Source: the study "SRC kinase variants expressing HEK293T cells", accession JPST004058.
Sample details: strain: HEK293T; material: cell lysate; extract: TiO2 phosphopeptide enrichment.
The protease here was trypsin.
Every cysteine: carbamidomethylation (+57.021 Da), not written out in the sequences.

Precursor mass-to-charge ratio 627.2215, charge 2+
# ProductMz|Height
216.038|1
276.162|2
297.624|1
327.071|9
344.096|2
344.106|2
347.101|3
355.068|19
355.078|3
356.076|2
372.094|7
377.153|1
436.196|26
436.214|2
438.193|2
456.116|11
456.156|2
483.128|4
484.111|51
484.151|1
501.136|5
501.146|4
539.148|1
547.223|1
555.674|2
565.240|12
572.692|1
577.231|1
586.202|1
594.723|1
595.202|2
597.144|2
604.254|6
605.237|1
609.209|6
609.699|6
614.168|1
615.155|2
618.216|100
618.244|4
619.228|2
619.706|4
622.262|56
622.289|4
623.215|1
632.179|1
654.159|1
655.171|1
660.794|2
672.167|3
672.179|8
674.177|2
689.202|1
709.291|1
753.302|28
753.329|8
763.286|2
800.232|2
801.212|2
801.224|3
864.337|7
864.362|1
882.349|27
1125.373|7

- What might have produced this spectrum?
  QY[Phospho]EMGECTR - 99%

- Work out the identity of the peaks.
  276.162,y2
344.096,a2
347.101,GEC internal
355.068,b2-NH3
372.094,b2
377.153,y6++
436.196,y3
483.128,b3-H2O
484.111,b3-NH3
501.136,b3
547.223,y4-H2O
565.240,y4
604.254,y5-H2O
605.237,y5-NH3
614.168,b4-H2O
615.155,b4-NH3
618.216,precursor-H2O++
622.262,y5
632.179,b4
672.179,b5-NH3
689.202,b5
753.302,y6
800.232,b6-H2O
801.212,b6-NH3
864.337,y7-H2O
882.349,y7
1125.373,y8

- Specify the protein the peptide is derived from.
  Splicing factor U2AF 35 kDa subunit (U2AF1, Q01081), residues 157 to 165 (not unique: other genes encoding it, 1).